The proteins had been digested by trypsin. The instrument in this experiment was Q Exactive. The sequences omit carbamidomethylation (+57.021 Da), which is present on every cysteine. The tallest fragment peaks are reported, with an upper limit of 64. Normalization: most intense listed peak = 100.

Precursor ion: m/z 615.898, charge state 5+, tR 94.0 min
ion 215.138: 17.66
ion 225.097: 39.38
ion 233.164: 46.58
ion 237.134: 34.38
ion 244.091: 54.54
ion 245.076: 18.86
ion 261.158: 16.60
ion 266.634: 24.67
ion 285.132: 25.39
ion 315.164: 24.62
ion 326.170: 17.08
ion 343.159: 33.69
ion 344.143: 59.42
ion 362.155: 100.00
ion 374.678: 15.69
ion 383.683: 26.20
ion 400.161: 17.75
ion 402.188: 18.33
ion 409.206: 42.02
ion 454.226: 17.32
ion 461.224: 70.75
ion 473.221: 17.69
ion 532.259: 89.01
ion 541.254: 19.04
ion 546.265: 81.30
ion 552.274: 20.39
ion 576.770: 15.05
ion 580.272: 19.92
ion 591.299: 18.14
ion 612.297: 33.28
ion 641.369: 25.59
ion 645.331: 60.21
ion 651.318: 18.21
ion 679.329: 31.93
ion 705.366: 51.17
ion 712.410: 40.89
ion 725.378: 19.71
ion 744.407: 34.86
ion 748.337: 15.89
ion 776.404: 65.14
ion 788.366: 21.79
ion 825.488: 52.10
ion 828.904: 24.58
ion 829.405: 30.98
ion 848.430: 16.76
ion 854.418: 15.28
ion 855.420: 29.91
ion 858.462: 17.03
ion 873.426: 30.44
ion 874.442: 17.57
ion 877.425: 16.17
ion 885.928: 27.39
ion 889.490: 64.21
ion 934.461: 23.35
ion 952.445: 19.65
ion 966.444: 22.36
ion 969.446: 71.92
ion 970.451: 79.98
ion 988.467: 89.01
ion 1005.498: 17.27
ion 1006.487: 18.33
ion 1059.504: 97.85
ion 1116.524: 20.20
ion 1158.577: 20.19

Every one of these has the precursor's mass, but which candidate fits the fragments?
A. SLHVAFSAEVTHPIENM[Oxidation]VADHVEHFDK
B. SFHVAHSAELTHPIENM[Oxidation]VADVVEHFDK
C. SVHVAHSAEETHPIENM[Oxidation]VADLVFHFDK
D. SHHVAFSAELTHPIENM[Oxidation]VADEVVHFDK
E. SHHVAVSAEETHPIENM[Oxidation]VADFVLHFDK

Candidate D: SHHVAFSAELTHPIENM[Oxidation]VADEVVHFDK. Matching b and y ions: 2 for A, 10 for B, 3 for C, 17 for D and 8 for E.

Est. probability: 0.99
Peaks accounted for: 362.16 (b3+); 1059.50 (y9+); 532.26 (b5+); 988.47 (y8+); 546.27 (y4+); 970.45 (y8-H2O+); 461.22 (b4+); 645.33 (y5+); 344.14 (b3-H2O+); 244.09 (int. EN); 409.21 (y3+); 225.10 (b2+); 744.41 (y6+); 237.13 (int. HV); 612.30 (precursor-H2O^5); 679.33 (b6+); 829.41 (b15++ M+1); 885.93 (b16++); 383.68 (b7++); 285.13 (int. HF); 266.63 (b5++); 828.90 (b15++); 966.44 (b9+); 1158.58 (y10+); 245.08 (int. DE); 400.16 (int. HFD); 215.14 (int. LT); 454.23 (int. PIEN); 374.68 (b7-H2O++)